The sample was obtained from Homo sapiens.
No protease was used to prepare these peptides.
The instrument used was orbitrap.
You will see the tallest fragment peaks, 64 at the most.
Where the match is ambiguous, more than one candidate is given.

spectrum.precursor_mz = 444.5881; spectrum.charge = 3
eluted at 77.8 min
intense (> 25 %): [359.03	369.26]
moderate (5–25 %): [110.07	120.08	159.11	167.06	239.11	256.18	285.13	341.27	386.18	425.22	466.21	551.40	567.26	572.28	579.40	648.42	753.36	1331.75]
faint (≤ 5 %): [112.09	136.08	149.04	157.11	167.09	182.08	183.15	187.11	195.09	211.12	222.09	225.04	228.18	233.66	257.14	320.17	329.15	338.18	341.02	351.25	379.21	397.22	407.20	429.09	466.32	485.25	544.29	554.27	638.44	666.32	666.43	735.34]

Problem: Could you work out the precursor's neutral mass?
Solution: The expression (m/z − 1.00728) × 3 evaluates to 1330.742 Da.

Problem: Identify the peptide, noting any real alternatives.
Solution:
1. RVLPLSVTHFY (prob. 99%)

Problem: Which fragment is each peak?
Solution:
182.08,y1+ +Y
329.15,y2+ +F
466.21,y3+ +H
567.26,y4+ +T
666.32,y5+ +V
753.36,y6+ +S
256.18,b2+ +RV
369.26,b3+ +L
466.32,b4+ +P
233.66,b4++
579.40,b5+ +L
666.43,b6+ +S
735.34,y6-H2O+
351.25,b3-H2O+
648.42,b6-H2O+
228.18,a2+
341.27,a3+
551.40,a5+
638.44,a6+
1331.75,precursor+
159.11,SV-CO internal
187.11,SV internal
211.12,TH-CO internal
239.11,TH internal
257.14,HF-CO internal
285.13,HF internal
320.17,VTH-H2O internal
338.18,VTH internal
386.18,THF internal
425.22,SVTH internal
485.25,VTHF internal
110.07,immonium H
112.09,immonium R-NH3
120.08,immonium F
136.08,immonium Y